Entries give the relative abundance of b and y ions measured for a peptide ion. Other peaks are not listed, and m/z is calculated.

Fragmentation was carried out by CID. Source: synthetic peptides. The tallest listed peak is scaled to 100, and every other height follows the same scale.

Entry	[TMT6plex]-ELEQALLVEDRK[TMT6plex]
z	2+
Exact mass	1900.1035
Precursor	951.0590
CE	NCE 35
m/z,Height,label
359.213,24,b(1)
376.276,31,y(1)
472.297,22,b(2)
532.377,100,y(2)
586.864,2,y(8) 2+
601.339,38,b(3)
647.404,39,y(3)
650.893,13,y(9) 2+
715.414,3,y(10) 2+
729.398,36,b(4)
763.425,19,b(11) 2+
771.956,60,y(11) 2+
776.446,26,y(4)
800.435,48,b(5)
875.515,30,y(5)
913.519,50,b(6)
988.599,29,y(6)
1026.603,46,b(7)
1101.683,20,y(7)
1125.672,29,b(8)
1172.720,22,y(8)
1254.714,23,b(9)
1300.779,23,y(9)
1369.741,66,b(10)
1429.821,13,y(10)
1525.842,10,b(11)
1542.905,14,y(11)

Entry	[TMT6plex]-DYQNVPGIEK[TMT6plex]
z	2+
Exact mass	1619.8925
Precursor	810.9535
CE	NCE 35
m/z,Height,label
345.197,8,b(1)
376.276,11,y(1)
505.318,7,y(2)
508.260,5,b(2)
618.402,2,y(3)
636.319,10,b(3)
675.424,3,y(4)
750.362,33,b(4)
772.477,100,y(5)
849.430,64,b(5)
871.545,8,y(6)
946.483,2,b(6)
985.588,10,y(7)
1003.505,2,b(7)
1113.646,5,y(8)
1116.589,6,b(8)
1245.631,9,b(9)
1276.710,7,y(9)

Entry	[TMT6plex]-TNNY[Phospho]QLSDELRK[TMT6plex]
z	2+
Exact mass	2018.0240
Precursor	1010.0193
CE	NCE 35
m/z,Height,label
331.218,3,b(1)
376.276,16,y(1)
445.261,4,b(2)
532.377,3,y(2)
559.304,5,b(3)
645.461,23,y(3)
730.871,1,y(9) 2+
774.503,100,y(4)
802.333,5,b(4)
822.385,6,b(11) 2+
844.914,5,y(11) 2+
889.530,11,y(5)
930.392,20,b(5)
976.562,14,y(6)
1043.476,7,b(6)
1089.646,6,y(7)
1130.508,3,b(7)
1217.705,5,y(8)
1245.535,61,b(8)
1374.578,15,b(9)
1460.735,4,y(9)
1487.662,2,b(10)
1574.778,3,y(10)
1643.763,9,b(11)
1688.821,2,y(11)

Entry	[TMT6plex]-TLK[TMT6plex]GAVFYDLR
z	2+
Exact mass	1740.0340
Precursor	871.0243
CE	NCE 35
m/z,Height,label
288.203,100,y(2)
331.218,3,b(1)
403.230,2,y(3)
444.302,3,b(2)
465.313,3,b(5) 2+
514.847,4,b(6) 2+
566.293,4,y(4)
588.381,11,b(7) 2+
649.377,4,y(9) 2+
669.913,6,b(8) 2+
705.919,10,y(10) 2+
713.362,12,y(5)
727.426,50,b(9) 2+
783.968,21,b(10) 2+
801.560,16,b(3)
812.430,5,y(6)
858.581,2,b(4)

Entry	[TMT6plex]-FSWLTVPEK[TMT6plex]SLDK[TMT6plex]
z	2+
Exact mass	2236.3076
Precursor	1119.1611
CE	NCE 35
m/z,Height,label
376.276,15,y(1)
377.239,5,b(1)
464.271,5,b(2)
491.303,2,y(2)
604.387,2,y(3)
637.890,5,y(7) 2+
650.350,11,b(3)
687.424,2,y(8) 2+
691.419,4,y(4)
737.948,3,y(9) 2+
763.434,18,b(4)
773.955,1,b(9) 2+
794.490,2,y(10) 2+
817.471,2,b(10) 2+
864.482,29,b(5)
874.013,2,b(11) 2+
887.529,2,y(11) 2+
931.527,30,b(12) 2+
963.550,30,b(6)
1048.677,10,y(5)
1177.719,2,y(6)
1189.646,5,b(8)
1274.772,100,y(7)
1373.840,12,y(8)
1474.888,21,y(9)
1546.903,3,b(9)
1587.972,9,y(10)
1633.935,1,b(10)
1747.019,2,b(11)
1774.052,3,y(11)
1861.083,6,y(12)
1862.046,29,b(12)

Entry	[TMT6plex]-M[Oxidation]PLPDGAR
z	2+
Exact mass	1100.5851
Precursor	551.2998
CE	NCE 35
m/z,Height,label
175.119,6,y(1)
303.178,100,y(3)
314.674,1,y(6) 2+
377.206,21,b(1)
515.257,4,y(5)
587.342,10,b(3)
725.394,37,y(7)
799.422,70,b(5)
856.444,1,b(6)
927.481,4,b(7)

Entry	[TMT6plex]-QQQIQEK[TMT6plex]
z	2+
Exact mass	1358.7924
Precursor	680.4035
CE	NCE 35
m/z,Height,label
358.229,47,b(1)
376.276,75,y(1)
486.287,28,b(2)
501.793,1,y(6) 2+
505.318,31,y(2)
614.346,66,b(3)
633.377,67,y(3)
727.430,45,b(4)
746.461,32,y(4)
855.489,37,b(5)
874.520,30,y(5)
984.531,85,b(6)
1002.578,100,y(6)

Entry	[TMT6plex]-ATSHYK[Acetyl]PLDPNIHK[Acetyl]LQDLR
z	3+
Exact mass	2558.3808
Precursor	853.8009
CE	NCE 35
m/z,Height,label
288.203,30,y(2)
301.207,3,b(1)
313.677,3,b(4) 2+
395.208,3,b(5) 2+
402.255,4,b(2)
403.230,5,y(3)
476.272,5,y(7) 2+
480.261,38,b(6) 2+
489.287,9,b(3)
528.787,2,b(7) 2+
531.289,8,y(4)
532.814,7,y(8) 2+
585.329,10,b(8) 2+
589.836,3,y(9) 2+
626.346,22,b(4)
638.362,100,y(10) 2+
642.843,57,b(9) 2+
644.373,27,y(5)
691.369,5,b(10) 2+
695.875,9,y(11) 2+
748.391,11,b(11) 2+
752.418,8,y(12) 2+
789.409,27,b(5)
800.944,37,y(13) 2+
804.933,19,b(12) 2+
814.478,25,y(6)
873.462,10,b(13) 2+
885.997,9,y(14) 2+
951.537,37,y(7)
958.515,23,b(14) 2+
959.515,62,b(6)
967.528,4,y(15) 2+
1015.057,7,b(15) 2+
1036.058,7,y(16) 2+
1056.568,5,b(7)
1064.621,9,y(8)
1079.086,6,b(16) 2+
1079.574,10,y(17) 2+
1130.098,3,y(18) 2+
1136.600,80,b(17) 2+
1169.652,8,b(8)
1178.664,7,y(9)
1193.142,16,b(18) 2+
1275.717,51,y(10)
1284.679,70,b(9)
1390.744,6,y(11)
1495.774,2,b(11)
1503.828,1,y(12)
1600.881,11,y(13)
1608.858,2,b(12)

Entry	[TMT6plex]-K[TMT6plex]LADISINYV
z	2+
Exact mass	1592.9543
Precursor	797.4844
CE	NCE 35
m/z,Height,label
395.193,2,y(3)
500.334,7,b(5) 2+
543.850,15,b(6) 2+
587.428,3,b(1)
600.392,11,b(7) 2+
657.413,100,b(8) 2+
700.512,1,b(2)
708.393,2,y(6)
738.945,42,b(9) 2+
771.549,2,b(3)
886.576,10,b(4)
999.660,6,b(5)
1086.692,4,b(6)
1199.776,6,b(7)
1313.819,2,b(8)

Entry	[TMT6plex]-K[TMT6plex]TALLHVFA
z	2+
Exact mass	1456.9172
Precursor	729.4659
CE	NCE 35
m/z,Height,label
237.123,1,y(2)
350.213,1,y(6) 2+
436.255,4,y(8) 2+
473.251,3,y(4)
493.344,14,b(5) 2+
561.874,100,b(6) 2+
586.335,2,y(5)
587.428,5,b(1)
611.408,65,b(7) 2+
684.942,60,b(8) 2+
688.476,3,b(2)
699.419,17,y(6)
759.513,1,b(3)
871.504,1,y(8)
872.597,6,b(4)
985.681,15,b(5)
1122.740,2,b(6)